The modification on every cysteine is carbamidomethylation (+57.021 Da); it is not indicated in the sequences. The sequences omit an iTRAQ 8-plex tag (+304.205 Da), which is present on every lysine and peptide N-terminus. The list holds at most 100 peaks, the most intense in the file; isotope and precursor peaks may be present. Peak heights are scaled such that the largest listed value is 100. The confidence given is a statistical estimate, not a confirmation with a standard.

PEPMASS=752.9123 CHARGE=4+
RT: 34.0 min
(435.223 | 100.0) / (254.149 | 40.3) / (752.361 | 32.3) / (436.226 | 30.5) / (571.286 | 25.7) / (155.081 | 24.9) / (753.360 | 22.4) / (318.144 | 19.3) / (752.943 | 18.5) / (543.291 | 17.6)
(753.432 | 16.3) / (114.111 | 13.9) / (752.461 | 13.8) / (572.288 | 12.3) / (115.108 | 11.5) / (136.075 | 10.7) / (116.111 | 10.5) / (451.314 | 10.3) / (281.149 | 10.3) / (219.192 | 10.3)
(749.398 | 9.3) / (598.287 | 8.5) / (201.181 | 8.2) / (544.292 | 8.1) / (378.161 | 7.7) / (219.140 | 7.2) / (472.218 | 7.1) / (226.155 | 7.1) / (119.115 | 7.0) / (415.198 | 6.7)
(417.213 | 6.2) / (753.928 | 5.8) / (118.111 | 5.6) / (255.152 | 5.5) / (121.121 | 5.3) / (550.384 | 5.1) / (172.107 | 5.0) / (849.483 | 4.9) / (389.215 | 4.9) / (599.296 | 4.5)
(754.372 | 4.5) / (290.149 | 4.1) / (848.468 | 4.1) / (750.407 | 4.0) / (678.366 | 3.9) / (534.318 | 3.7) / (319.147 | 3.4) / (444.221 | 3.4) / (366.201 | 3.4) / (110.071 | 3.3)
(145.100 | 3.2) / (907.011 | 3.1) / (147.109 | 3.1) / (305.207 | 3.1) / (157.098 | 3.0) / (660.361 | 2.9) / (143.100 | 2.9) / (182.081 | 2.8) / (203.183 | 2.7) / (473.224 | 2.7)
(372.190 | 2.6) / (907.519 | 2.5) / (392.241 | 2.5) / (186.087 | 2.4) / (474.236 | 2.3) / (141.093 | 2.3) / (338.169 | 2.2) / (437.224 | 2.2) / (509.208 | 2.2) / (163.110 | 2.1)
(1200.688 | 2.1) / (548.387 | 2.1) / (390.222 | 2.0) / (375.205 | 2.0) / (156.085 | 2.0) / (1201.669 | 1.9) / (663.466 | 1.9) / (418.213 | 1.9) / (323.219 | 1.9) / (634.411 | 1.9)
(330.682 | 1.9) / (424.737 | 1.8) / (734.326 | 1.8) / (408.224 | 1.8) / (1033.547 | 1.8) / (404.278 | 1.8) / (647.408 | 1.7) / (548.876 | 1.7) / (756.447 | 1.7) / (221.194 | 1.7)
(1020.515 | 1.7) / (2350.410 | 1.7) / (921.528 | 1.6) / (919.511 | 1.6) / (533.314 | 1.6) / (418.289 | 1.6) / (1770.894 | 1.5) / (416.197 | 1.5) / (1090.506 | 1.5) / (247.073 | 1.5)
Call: SAGGTAVANYDSVEDGDKIVK
Match probability: 0.90
Precursor mass error: -1.0 ppm
Share of listed intensity explained: 18%
Backbone bonds with an ion: 14 of 20
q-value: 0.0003
Measured neutral mass: 3007.620 Da
Residues the ladder does not order: A2-T5, S12-V13, E14-D15, G16-D17
Peak labels:
| m/z | ion |
|---|---|
| 114.111 | tag reporter |
| 115.108 | tag reporter |
| 116.111 | tag reporter |
| 118.111 | tag reporter |
| 119.115 | tag reporter |
| 121.121 | tag reporter |
| 136.075 | Y immonium |
| 392.241 | b1 |
| 451.314 | y1 |
| 548.387 | y4++ |
| 550.384 | y2 |
| 634.411 | y6++ |
| 660.361 | b5-H2O |
| 663.466 | y3 |
| 678.366 | b5 |
| 749.398 | b6 |
| 750.407 | b6 isotope |
| 756.447 | y8++ |
| 848.468 | b7 |
| 849.483 | y10++ |
| 907.011 | y11++ |
| 907.519 | y11++ isotope |
| 919.511 | b8 |
| 1033.547 | b9 |

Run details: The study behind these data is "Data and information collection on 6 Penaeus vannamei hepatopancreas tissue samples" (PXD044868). Source species: Penaeus vannamei. Sample details: material: hepatopancreas; treatment: white spot syndrome virus infection; time: 12 h post infection. Digestion was done with trypsin. What were the spectra measured on? Q Exactive HF.